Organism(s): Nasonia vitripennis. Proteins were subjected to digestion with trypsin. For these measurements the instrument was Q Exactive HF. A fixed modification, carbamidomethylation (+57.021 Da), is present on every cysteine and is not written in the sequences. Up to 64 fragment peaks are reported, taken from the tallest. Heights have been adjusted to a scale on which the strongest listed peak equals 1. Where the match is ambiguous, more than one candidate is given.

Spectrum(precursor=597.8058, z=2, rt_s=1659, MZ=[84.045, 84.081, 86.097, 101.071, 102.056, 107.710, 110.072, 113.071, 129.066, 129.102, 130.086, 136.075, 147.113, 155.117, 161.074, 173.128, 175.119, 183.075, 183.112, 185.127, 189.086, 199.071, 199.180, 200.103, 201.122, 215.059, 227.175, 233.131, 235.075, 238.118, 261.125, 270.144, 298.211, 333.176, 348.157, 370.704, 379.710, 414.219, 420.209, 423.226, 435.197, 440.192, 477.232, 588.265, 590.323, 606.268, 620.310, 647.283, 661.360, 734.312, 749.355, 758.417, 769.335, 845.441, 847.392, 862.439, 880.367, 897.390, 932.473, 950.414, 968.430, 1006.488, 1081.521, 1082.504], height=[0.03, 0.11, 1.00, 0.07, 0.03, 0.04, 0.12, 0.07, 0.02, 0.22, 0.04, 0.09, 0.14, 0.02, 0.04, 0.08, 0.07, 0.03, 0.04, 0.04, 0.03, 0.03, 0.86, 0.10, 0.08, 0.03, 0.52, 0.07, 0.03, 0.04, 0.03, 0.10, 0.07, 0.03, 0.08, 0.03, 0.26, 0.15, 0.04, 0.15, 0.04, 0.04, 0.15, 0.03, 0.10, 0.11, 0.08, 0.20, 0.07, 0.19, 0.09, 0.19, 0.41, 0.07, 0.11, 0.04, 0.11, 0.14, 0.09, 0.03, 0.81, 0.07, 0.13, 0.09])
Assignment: ILAQYEGSGEK - almost certain
Modified residues: none | Monoisotopic mass: 1193.5928 Da | Mass error: +3.5 ppm | Bond coverage: 9 of 10 | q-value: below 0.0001
What each peak is:
147.113,y1
333.176,y3
420.209,y4
477.232,y5
606.268,y6
769.335,y7
897.390,y8
968.430,y9
1081.521,y10
227.175,b2
298.211,b3
862.439,b8
129.102,y1-H2O
130.086,y1-NH3
588.265,y6-H2O
880.367,y8-NH3
440.192,y8-H2O++
950.414,y9-H2O
199.180,a2
185.127,internal-LA
200.103,internal-AQ
84.045,immonium E-H2O
84.081,immonium K-NH3
86.097,immonium L/I
101.071,immonium Q
102.056,immonium E
136.075,immonium Y